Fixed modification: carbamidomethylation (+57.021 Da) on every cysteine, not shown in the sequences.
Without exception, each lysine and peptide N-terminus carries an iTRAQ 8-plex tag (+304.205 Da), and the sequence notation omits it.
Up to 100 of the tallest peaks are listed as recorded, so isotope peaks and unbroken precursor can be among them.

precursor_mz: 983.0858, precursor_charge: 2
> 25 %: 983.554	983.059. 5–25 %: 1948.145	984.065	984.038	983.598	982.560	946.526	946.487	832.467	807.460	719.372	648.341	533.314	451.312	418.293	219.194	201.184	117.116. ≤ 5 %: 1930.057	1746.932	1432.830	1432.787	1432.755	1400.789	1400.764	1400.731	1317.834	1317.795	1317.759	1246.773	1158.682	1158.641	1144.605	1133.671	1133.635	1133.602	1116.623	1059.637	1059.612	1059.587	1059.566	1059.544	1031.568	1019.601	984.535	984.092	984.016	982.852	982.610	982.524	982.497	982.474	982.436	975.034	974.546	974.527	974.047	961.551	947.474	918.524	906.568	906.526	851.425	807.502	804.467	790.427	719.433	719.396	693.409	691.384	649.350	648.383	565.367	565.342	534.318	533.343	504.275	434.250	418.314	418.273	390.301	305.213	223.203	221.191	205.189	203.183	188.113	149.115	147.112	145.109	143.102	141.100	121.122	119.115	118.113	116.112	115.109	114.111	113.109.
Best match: LDDAINIVNQNK
P(correct): 99%
Modifications: only the fixed ones
Monoisotopic mass: 1964.1152 Da
Precursor mass error: +21.3 ppm
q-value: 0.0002
Measured neutral mass: 1964.157 Da
Peak identities:
y1+ 451.312
y2+ 565.367
y3+ 693.409
y4+ 807.460
y5+ 906.526
y6+ 1019.601
y7+ 1133.671
y9+ 1317.795
y10+ 1432.787
b1+ 418.293
b2+ 533.314
b3+ 648.341
b4+ 719.396
b5+ 832.467
b6+ 946.526
b7+ 1059.587
b8+ 1158.682
b10+ 1400.764
y4-NH3+ 790.427
y7-NH3+ 1116.623
a1+ 390.301
a4+ 691.384
a5+ 804.467
precursor-H2O++ 974.047
precursor-NH3++ 974.546
precursor++ 983.059
tag ion 305.213
tag reporter 113.109
tag reporter 114.111
tag reporter 115.109
tag reporter 116.112
tag reporter 117.116
tag reporter 118.113
tag reporter 119.115
tag reporter 121.122
b2+ M+1 534.318
b3+ M+1 649.350
precursor++ M+1 983.554

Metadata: Taxon: Arachis hypogaea. Experimental condition: run type: fraction series; material: shell; extract: high-pH reversed-phase peptide fraction; itraq channels: mixed treatment conditions. The proteins underwent trypsin digestion. Instrument = TripleTOF 5600.